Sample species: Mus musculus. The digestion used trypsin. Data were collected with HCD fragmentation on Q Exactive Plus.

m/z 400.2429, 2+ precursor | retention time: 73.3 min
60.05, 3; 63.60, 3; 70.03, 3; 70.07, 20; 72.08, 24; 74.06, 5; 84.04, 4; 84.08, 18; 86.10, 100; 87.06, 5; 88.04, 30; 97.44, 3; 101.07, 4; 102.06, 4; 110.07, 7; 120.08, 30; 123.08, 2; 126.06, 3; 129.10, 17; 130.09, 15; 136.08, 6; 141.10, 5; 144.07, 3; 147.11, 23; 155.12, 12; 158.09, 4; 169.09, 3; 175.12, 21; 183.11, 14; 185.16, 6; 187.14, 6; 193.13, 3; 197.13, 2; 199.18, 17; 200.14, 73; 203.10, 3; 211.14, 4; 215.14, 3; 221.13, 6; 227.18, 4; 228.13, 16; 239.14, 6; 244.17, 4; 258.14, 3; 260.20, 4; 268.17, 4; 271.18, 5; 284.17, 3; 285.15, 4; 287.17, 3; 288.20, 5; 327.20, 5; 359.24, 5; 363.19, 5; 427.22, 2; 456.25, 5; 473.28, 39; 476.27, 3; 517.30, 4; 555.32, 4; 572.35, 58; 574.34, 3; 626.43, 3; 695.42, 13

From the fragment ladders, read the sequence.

The neutral mass of the precursor (m/z 400.2429, 2+) is 798.471 Da.

y fragments, read from the C-terminus, starting with one water and one proton (19.018):
y1 175.12: +156.10 = R
y2 288.20: +113.08 = L/I
y3 359.24: +71.04 = A
y4 473.28: +114.04 = N
y5 572.35: +99.07 = V
Final y -> MH+: 227.13 = a gap (could be A + R, or L/I + N, or Q + V, in either order)

b series, N-terminal end first, starting from the mass of a proton (1.007):
b2 228.13: +227.12 = a gap (could be A + R, or L/I + N, or Q + V, in either order)
b3 327.20: +99.07 = V

So far the sequence reads <227.12>VNALR, with masses in place of the unread parts. L = Leu or Ile.

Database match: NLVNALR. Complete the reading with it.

227.12: NL, 227.127 by calculation
The peptide's calculated mass is 798.471 Da.

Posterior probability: 99%
What each peak is: 175.12 [y1], 288.20 [y2], 359.24 [y3], 473.28 [y4], 572.35 [y5], 228.13 [b2], 327.20 [b3], 158.09 [y1-NH3], 271.18 [y2-NH3], 456.25 [y4-NH3], 555.32 [y5-NH3], 87.06 [a1], 200.14 [a2], 285.15 [int(VNA)], 72.08 [imm(V)], 86.10 [imm(L/I)]